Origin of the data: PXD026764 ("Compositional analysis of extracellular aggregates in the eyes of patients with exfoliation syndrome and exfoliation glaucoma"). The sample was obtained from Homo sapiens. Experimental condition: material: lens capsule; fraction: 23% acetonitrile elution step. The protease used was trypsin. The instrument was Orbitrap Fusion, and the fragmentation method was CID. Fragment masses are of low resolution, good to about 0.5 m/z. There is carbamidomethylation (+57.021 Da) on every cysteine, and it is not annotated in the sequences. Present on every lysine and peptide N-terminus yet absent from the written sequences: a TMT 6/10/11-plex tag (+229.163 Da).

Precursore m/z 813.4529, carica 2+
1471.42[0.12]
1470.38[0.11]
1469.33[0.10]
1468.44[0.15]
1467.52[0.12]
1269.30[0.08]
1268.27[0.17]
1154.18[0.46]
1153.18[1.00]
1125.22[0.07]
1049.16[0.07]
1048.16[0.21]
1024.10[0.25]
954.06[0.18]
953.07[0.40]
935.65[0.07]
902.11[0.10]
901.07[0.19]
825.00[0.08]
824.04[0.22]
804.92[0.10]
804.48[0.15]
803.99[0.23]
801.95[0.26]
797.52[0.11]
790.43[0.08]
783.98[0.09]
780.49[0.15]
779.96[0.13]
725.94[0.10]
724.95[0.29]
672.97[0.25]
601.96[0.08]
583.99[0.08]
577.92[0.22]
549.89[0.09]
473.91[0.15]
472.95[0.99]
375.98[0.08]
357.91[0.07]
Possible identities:
1. QGYFVEAQ(deam)PK, 0.99
Mods: deamidation on Q8; Chemical formula: C70[13C]8H118N14[15N]2O21; Matched intensity: 81%; Backbone bonds with an ion: 8 of 9; Protein: Serum amyloid P-component (APCS, P02743); Residues: 140-149; Order taken from the database: G2-Y3
Annotation:
mz,ion
375.98,y1
472.95,y2
473.91,y2 iso1
549.89,a3
577.92,b3
583.99,y3-H2O
601.96,y3
672.97,y4
724.95,b4
725.94,b4 iso1
783.98,y5-H2O
801.95,y5
803.99,parent-H2O++
824.04,b5
825.00,b5 iso1
901.07,y6
902.11,y6 iso1
953.07,b6
954.06,b6 iso1
1024.10,b7
1048.16,y7
1049.16,y7 iso1
1125.22,a8
1153.18,b8
1154.18,b8 iso1
1268.27,y9
1269.30,y9 iso1